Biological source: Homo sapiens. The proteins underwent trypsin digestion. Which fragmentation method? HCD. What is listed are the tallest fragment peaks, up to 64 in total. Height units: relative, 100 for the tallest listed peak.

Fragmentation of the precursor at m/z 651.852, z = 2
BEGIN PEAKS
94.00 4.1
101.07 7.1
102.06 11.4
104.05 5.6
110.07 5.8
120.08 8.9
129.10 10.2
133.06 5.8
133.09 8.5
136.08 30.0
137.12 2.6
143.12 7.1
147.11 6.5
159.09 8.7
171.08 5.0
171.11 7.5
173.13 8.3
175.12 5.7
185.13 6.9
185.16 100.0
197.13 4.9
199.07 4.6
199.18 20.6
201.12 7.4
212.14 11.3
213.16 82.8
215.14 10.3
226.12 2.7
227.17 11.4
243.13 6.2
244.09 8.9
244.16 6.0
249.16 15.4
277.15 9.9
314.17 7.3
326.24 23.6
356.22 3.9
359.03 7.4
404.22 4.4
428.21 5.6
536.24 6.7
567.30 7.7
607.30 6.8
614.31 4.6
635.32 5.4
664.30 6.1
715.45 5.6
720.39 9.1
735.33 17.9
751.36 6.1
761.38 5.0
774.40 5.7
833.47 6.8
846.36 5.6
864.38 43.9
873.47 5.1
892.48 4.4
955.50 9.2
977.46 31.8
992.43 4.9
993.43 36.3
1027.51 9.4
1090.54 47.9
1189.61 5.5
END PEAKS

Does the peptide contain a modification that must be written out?
None.

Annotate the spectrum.
147.11 [y1 +K] | 536.24 [y4 +MEE] | 664.30 [y5 +Q] | 735.33 [y6 +A] | 864.38 [y7 +E] | 977.46 [y8 +L] | 1090.54 [y9 +L] | 1189.61 [y10 +V] | 213.16 [b2 +IV] | 326.24 [b3 +L] | 129.10 [y1-18] | 846.36 [y7-18] | 185.16 [a2] | 199.18 [int. LL-28] | 215.14 [int. LE-28] | 227.17 [int. LL] | 243.13 [int. LE] | 314.17 [int. LEA] | 356.22 [int. LLE] | 101.07 [imm. Q] | 102.06 [imm. E] | 104.05 [imm. M]

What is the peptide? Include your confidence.
#1 IVLLEAQMEEK - high

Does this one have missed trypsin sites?
No missed cleavages.

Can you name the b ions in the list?
b2 and b3.

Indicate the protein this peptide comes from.
Protein Daple (CCDC88C, Q9P219), residues 979 to 989.